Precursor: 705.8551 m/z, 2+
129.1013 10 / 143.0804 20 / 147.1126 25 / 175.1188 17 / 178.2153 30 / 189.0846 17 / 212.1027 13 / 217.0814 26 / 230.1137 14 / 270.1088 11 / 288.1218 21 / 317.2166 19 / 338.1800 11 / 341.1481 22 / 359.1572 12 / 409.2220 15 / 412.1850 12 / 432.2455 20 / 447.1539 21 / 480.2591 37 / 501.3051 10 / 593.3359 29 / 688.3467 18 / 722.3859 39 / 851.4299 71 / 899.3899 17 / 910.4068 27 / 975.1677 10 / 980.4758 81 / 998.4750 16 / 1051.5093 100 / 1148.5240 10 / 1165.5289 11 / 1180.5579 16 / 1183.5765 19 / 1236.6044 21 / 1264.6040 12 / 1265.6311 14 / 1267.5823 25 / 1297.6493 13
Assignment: LNGQVFNDAPSVK plus a sodium ion in place of a proton (+21.982 Da), site not determined (0.40); other (0.60)
Observed mass: 1409.696 Da
Peak identities:
m/z 129.10: y1-H2O
m/z 147.11: y1
m/z 501.31: y5
m/z 910.41: b8
m/z 980.48: y9-H2O
m/z 1165.53: b11
m/z 1183.58: y11
m/z 1236.60: a12
m/z 1264.60: b12

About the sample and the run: The sample derives from Pyropia haitanensis. Sample details: material: thalli; treatment: hydrated (control). The peptides come from proteins digested with trypsin. Instrument used: Orbitrap Fusion Lumos. Fragmentation used: HCD.